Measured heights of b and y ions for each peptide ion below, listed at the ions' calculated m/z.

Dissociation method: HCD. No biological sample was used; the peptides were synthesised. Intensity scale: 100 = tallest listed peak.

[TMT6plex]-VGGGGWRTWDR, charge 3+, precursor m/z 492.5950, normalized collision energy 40
(175.1190 100.0) = y1
(289.1401 1.0) = y4^2
(290.1459 9.0) = y2
(329.2386 11.0) = b1
(367.1906 1.0) = y5^2
(386.2601 8.0) = b2
(443.2816 13.0) = b3
(450.2561 9.0) = b7^2
(476.2252 16.0) = y3
(500.3030 22.0) = b4
(500.7799 5.0) = b8^2
(517.2518 1.0) = y8^2
(545.7625 2.0) = y9^2
(557.3245 43.0) = b5
(574.2732 13.0) = y10^2
(577.2729 31.0) = y4
(593.8196 3.0) = b9^2
(651.3331 18.0) = b10^2
(743.4038 6.0) = b6
(1090.5177 1.0) = y9
(1147.5392 6.0) = y10

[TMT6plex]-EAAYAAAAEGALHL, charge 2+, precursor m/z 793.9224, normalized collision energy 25
(269.1608 100.0) = y2
(359.2128 7.0) = b1
(382.2449 16.0) = y3
(453.2820 3.0) = y4
(501.2870 7.0) = b3
(510.3035 13.0) = y5
(639.3461 10.0) = y6
(664.3503 30.0) = b4
(710.3832 4.0) = y7
(728.3751 89.0) = b13^2
(735.3875 12.0) = b5
(806.4246 17.0) = b6
(877.4617 15.0) = b7
(923.4945 5.0) = y10
(948.4988 11.0) = b8
(1077.5414 12.0) = b9
(1205.6000 20.0) = b11
(1318.6841 31.0) = b12

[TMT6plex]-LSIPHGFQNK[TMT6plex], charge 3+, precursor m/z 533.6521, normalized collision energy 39
(343.2543 7.0) = b1
(376.2757 16.0) = y1
(389.2447 21.0) = b5^2
(417.7554 19.0) = b6^2
(430.2863 37.0) = b2
(480.2667 2.0) = y6^2
(490.3187 24.0) = y2
(528.7930 4.0) = y7^2
(543.3704 100.0) = b3
(555.3189 2.0) = b8^2
(612.3403 1.0) = b9^2
(618.3773 17.0) = y3
(640.4232 6.0) = b4
(765.4457 8.0) = y4
(777.4821 4.0) = b5
(822.4671 27.0) = y5
(834.5035 1.0) = b6
(959.5260 3.0) = y6
(1056.5787 2.0) = y7

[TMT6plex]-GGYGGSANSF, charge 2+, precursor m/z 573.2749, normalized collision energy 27
(166.0863 23.0) = y1
(253.1183 35.0) = y2
(621.3194 30.0) = b5
(708.3514 69.0) = b6
(779.3885 100.0) = b7
(893.4315 74.0) = b8
(980.4635 13.0) = b9

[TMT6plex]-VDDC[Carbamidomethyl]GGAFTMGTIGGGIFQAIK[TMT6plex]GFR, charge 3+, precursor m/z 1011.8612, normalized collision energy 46
(175.1190 11.0) = y1
(322.1874 2.0) = y2
(329.2386 15.0) = b1
(379.2088 5.0) = y3
(444.2656 28.0) = b2
(559.2925 44.0) = b3
(598.3611 2.0) = y8^2
(719.3232 11.0) = b4
(736.4667 6.0) = y4
(776.3446 19.0) = b5
(833.3661 85.0) = b6
(849.5508 4.0) = y5
(904.4032 100.0) = b7
(920.5879 9.0) = y6
(1048.6465 7.0) = y7
(1051.4716 27.0) = b8
(1152.5193 10.0) = b9
(1195.7148 10.0) = y8
(1283.5598 3.0) = b10
(1340.5813 3.0) = b11
(1365.8204 4.0) = y10
(1422.8419 7.0) = y11
(1479.8634 21.0) = y12
(1592.9474 4.0) = y13
(1751.0166 5.0) = y15

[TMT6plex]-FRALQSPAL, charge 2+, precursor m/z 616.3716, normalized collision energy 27
(132.1019 3.0) = y1
(203.1390 3.0) = y2
(300.1918 64.0) = y3
(359.2341 3.0) = b4^2
(377.2386 3.0) = b1
(387.2238 22.0) = y4
(423.2634 18.0) = b5^2
(466.7794 34.0) = b6^2
(515.3058 18.0) = b7^2
(533.3397 4.0) = b2
(550.8243 100.0) = b8^2
(604.3768 3.0) = b3
(717.4609 4.0) = b4
(845.5195 12.0) = b5
(932.5515 24.0) = b6
(1100.6414 3.0) = b8

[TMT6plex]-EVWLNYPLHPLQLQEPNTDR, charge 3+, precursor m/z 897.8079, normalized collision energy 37
(175.1190 31.0) = y1
(290.1459 2.0) = y2
(359.2128 18.0) = b1
(391.1936 3.0) = y3
(458.2812 28.0) = b2
(602.2892 45.0) = y5
(644.3605 43.0) = b3
(655.8386 4.0) = y11^2
(691.3770 9.0) = b9^2
(724.3680 4.0) = y12^2
(731.3318 10.0) = y6
(739.9033 2.0) = b10^2
(757.4446 41.0) = b4
(796.4454 4.0) = b11^2
(829.4365 2.0) = y14^2
(859.3904 15.0) = y7
(871.4875 93.0) = b5
(917.0167 2.0) = b13^2
(972.4745 22.0) = y8
(1034.5509 70.0) = b6
(1045.5673 4.0) = b15^2
(1100.5331 20.0) = y9
(1131.6036 10.0) = b7
(1213.6172 14.0) = y10
(1244.6876 29.0) = b8
(1259.1525 2.0) = b19^2
(1310.6699 100.0) = y11
(1381.7466 3.0) = b9
(1447.7288 7.0) = y12
(1560.8129 3.0) = y13
(1657.8656 5.0) = y14

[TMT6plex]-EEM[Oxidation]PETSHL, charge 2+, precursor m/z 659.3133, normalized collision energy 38
(269.1608 100.0) = y2
(356.1928 25.0) = y3
(359.2128 15.0) = b1
(457.2405 10.0) = y4
(488.2554 37.0) = b2
(593.7661 6.0) = b8^2
(635.2908 63.0) = b3
(683.3359 9.0) = y6
(861.3862 21.0) = b5
(962.4338 19.0) = b6
(1049.4658 25.0) = b7

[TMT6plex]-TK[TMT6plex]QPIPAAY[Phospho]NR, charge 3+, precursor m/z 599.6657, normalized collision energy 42
(175.1190 23.0) = y1
(289.1619 3.0) = y2
(331.2179 5.0) = b1
(344.7415 18.0) = b2^2
(386.1629 6.0) = y6^2
(408.7708 100.0) = b3^2
(457.2972 20.0) = b4^2
(513.8392 24.0) = b5^2
(532.1915 3.0) = y3
(562.3656 1.0) = b6^2
(597.8842 5.0) = b7^2
(603.2286 8.0) = y4
(633.4027 4.0) = b8^2
(674.2657 10.0) = y5
(688.4758 3.0) = b2
(771.3185 69.0) = y6
(811.9390 3.0) = b10^2
(816.5344 7.0) = b3
(981.4554 9.0) = y8
(1026.6711 2.0) = b5

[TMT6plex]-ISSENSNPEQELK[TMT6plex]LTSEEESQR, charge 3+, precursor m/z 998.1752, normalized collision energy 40
(175.1190 51.0) = y1
(303.1775 9.0) = y2
(343.2543 62.0) = b1
(390.2096 47.0) = y3
(430.2863 34.0) = b2
(517.3184 22.0) = b3
(519.2521 32.0) = y4
(646.3609 50.0) = b4
(648.2947 34.0) = y5
(718.3831 12.0) = y10^2
(760.4039 50.0) = b5
(774.9252 25.0) = y11^2
(777.3373 10.0) = y6
(839.4465 8.0) = y12^2
(847.4359 41.0) = b6
(864.3694 34.0) = y7
(903.4758 15.0) = y13^2
(958.0123 23.0) = b13^2
(961.4788 100.0) = b7
(965.4171 53.0) = y8
(967.9971 2.0) = y14^2
(1014.5543 7.0) = b14^2
(1016.5234 37.0) = y15^2
(1058.5316 4.0) = b8
(1073.5449 4.0) = y16^2
(1078.5011 57.0) = y9
(1117.0609 5.0) = y17^2
(1173.1155 4.0) = b17^2
(1174.0824 4.0) = y18^2
(1187.5742 15.0) = b9
(1237.6367 4.0) = b18^2
(1238.6036 3.0) = y19^2
(1282.1196 3.0) = y20^2
(1315.6327 8.0) = b10
(1325.6357 8.0) = y21^2
(1409.7034 10.0) = b21^2
(1435.7590 17.0) = y10
(1444.6753 8.0) = b11
(1548.8430 9.0) = y11
(1557.7594 5.0) = b12
(1677.8856 6.0) = y12
(1805.9442 3.0) = y13

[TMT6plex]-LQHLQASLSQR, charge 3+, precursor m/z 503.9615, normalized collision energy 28
(175.1190 2.0) = y1
(304.6895 20.0) = b3^2
(361.2315 9.0) = b4^2
(390.2096 3.0) = y3
(425.2608 15.0) = b5^2
(451.7563 2.0) = y8^2
(460.7794 6.0) = b6^2
(471.3128 9.0) = b2
(504.2954 100.0) = b7^2
(520.2858 1.0) = y9^2
(590.3256 9.0) = y5
(608.3718 17.0) = b3
(661.3628 15.0) = y6
(721.4558 3.0) = b4
(789.4213 15.0) = y7
(902.5054 2.0) = y8

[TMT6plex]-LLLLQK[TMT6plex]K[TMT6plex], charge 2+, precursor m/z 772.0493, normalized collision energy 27
(343.2543 100.0) = b1
(376.2757 74.0) = y1
(456.3383 89.0) = b2
(487.8418 21.0) = y4^2
(544.3838 16.0) = y5^2
(569.4224 100.0) = b3
(584.4151 30.0) = b6^2
(600.9258 45.0) = y6^2
(682.5065 60.0) = b4
(733.5336 59.0) = y2
(810.5651 38.0) = b5
(861.5922 73.0) = y3
(974.6763 78.0) = y4
(1087.7604 63.0) = y5
(1167.8229 16.0) = b6
(1200.8444 57.0) = y6

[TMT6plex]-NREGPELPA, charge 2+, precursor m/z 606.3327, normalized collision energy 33
(187.1077 100.0) = y2
(300.1918 7.0) = y3
(343.6928 3.0) = b4^2
(344.2131 1.0) = b1
(392.2192 4.0) = b5^2
(456.7405 98.0) = b6^2
(500.3142 2.0) = b2
(513.2825 70.0) = b7^2
(561.8089 23.0) = b8^2
(629.3568 3.0) = b3
(686.3783 1.0) = b4
(868.4523 1.0) = y8
(912.4736 14.0) = b6
(1025.5577 15.0) = b7